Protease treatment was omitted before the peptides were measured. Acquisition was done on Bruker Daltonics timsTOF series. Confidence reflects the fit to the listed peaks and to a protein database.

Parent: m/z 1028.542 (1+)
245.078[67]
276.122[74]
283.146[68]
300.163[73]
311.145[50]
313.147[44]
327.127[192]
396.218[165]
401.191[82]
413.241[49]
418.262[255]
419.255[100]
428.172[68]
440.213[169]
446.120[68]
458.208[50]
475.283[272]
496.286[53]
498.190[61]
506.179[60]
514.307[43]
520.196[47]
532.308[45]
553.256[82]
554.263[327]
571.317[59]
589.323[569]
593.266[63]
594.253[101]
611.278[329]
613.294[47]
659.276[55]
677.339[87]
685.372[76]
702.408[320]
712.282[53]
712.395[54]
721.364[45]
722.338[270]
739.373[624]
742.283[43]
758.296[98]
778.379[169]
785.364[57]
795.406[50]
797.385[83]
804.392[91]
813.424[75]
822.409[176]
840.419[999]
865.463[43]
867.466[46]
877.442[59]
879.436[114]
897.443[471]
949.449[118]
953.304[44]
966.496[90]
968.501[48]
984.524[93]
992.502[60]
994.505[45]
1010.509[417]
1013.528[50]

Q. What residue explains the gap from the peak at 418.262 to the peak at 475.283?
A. Observed 57.021, residue mass 57.021, matched to glycine (G).

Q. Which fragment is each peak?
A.
- 418.262: y4
- 475.283: y5 +G
- 589.323: y6 +N
- 702.408: y7 +I
- 865.463: y8 +Y
- 327.127: b2 +YY
- 440.213: b3 +I
- 554.263: b4 +N
- 611.278: b5 +G
- 739.373: b6 +K
- 840.419: b7 +T
- 897.443: b8 +G
- 571.317: y6-18
- 685.372: y7-17
- 593.266: b5-18
- 594.253: b5-17
- 721.364: b6-18
- 722.338: b6-17
- 822.409: b7-18
- 879.436: b8-18
- 1010.509: prec-18
- 300.163: internal-NGK
- 413.241: internal-INGK

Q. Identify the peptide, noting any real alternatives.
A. YYINGKTGL
Certainty: 0.99
Other candidates: -

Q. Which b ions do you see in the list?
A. b2, b3, b4, b5, b6, b7 and b8.

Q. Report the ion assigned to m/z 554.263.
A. The identity of the m/z 554.263 peak is b4: the first 4 residues (YYIN), charge 1+.

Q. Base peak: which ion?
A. Ion: b7. m/z: 840.419. Corresponds to the first 7 residues (YYINGKT), charge 1+.